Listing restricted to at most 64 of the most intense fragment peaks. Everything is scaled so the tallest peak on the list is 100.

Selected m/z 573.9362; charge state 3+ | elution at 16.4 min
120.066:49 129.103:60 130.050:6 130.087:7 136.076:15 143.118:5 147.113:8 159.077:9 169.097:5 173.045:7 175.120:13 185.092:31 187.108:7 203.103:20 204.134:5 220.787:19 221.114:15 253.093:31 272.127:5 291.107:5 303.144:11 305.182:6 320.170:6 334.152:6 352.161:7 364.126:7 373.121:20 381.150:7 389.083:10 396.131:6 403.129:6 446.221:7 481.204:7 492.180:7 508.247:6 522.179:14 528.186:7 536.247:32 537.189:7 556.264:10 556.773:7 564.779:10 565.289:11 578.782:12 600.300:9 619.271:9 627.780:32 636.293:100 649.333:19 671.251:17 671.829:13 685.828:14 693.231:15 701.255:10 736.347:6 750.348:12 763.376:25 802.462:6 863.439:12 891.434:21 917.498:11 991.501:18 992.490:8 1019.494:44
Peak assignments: 120.066: y1 +T, 221.114: y2 +T, 320.170: b2 +YR, 536.247: b4 +SE, 649.333: b5 +L, 763.376: b6 +N, 891.434: b7 +Q, 446.221: b7^2, 1019.494: b8 +Q, 578.782: b9^2 +H, 636.293: b10^2 +D, 685.828: b11^2 +V, 750.348: b12^2 +E, 203.103: y2-H2O, 303.144: b2-NH3, 627.780: b10-NH3^2, 863.439: a7, 991.501: a8, 253.093: int HD, 352.161: int HDV, 381.150: int QHD, 481.204: int HDVE, 136.076: Y immonium
Likeliest peptide: YRSELNQQHDVETT
Reliability: near certain, 99%
Also possible: none found
Modifications: none
Theoretical neutral mass: 1718.7860 Da
Mass error: +0.5 ppm
Intensity explained: 54%
Bond coverage: 11 of 13
From protein: 40S ribosomal protein S6 (PF3D7_1342000, Q8IDR9)
Precursor neutral mass: 1718.787 Da
Peptide ends: one end was not made by the enzyme

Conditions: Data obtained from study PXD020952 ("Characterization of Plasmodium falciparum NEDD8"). In terms of species, the sample is from Plasmodium falciparum D10. Experimental condition: strain: D10; material: asexual erythrocytic stage parasites (saponin-isolated); genotype: expressing HA-tagged PfNEDD8; treatment: anti-HA immunoprecipitation; medium: RPMI1640-albumax in human erythrocytes; time: asynchronous culture; extract: anti-HA immunoprecipitate, in-gel trypsin digest. Digest: trypsin. Fragmentation was carried out by HCD, with Q Exactive HF as the instrument.